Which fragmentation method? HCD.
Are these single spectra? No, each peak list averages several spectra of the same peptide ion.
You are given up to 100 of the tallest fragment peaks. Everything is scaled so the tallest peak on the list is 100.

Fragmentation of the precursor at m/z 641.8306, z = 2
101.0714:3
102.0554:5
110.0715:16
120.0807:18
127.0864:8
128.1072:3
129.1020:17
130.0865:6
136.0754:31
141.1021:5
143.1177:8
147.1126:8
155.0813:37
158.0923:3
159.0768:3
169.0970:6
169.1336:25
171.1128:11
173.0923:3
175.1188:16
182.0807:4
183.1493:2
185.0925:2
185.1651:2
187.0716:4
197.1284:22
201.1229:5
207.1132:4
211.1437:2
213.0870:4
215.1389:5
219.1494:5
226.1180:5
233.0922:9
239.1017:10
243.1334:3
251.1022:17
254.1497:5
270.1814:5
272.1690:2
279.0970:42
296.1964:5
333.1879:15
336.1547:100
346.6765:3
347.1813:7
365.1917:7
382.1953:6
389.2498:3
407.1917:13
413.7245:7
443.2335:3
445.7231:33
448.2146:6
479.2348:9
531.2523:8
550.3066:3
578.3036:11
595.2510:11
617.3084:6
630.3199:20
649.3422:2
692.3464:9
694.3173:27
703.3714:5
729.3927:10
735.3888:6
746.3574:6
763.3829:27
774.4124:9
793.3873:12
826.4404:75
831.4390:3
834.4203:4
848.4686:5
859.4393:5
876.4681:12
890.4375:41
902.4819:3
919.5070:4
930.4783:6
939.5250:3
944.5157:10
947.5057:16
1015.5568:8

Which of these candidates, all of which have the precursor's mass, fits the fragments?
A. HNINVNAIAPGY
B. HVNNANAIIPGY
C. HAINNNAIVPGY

The answer is HNINVNAIAPGY, option A. Series b and y, matched ions: 13 for A, 5 for B and 5 for C.

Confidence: 99%
Annotation:
110.0715 → Imm-H
136.0754 → Imm-Y
182.0807 → y1
226.1180 → internal APG
239.1017 → y2
336.1547 → y3
346.6765 → b6++
347.1813 → b3-H2O
365.1917 → b3
382.1953 → b7++
407.1917 → y4
479.2348 → b4
550.3066 → a5
578.3036 → b5
692.3464 → b6
735.3888 → a7
746.3574 → b7-NH3
763.3829 → b7
848.4686 → a8
859.4393 → b8-NH3
876.4681 → b8
919.5070 → a9
930.4783 → b9-NH3
947.5057 → b9